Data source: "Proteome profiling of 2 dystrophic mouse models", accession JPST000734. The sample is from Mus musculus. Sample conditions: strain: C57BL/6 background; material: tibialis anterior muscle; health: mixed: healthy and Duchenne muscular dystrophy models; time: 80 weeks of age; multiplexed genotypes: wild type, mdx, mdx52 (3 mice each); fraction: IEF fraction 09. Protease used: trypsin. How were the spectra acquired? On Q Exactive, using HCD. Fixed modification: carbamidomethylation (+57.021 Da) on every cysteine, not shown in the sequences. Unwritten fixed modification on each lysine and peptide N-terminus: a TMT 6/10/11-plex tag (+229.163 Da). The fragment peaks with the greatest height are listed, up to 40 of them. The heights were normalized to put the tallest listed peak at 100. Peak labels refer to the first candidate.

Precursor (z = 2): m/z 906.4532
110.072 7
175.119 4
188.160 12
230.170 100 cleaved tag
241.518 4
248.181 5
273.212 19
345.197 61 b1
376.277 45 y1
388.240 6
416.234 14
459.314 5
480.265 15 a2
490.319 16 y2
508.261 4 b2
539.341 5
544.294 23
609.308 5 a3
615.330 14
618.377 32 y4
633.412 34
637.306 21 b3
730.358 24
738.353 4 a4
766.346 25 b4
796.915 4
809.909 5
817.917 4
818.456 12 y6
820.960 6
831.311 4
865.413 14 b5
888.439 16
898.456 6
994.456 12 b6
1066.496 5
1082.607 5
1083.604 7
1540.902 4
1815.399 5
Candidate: DYEEVEAEGANK
Match confidence: highly likely, 90%
PTMs: only the fixed ones
Matched intensity: 60%
Cleavages seen: 9 of 11
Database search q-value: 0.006
Protein match: Phosphoglucomutase-1 (Pgm1, Q9D0F9)
Organism: Mus musculus
Neutral mass: 1810.892 Da
Stretches of unproven order: A7-E8, G9-A10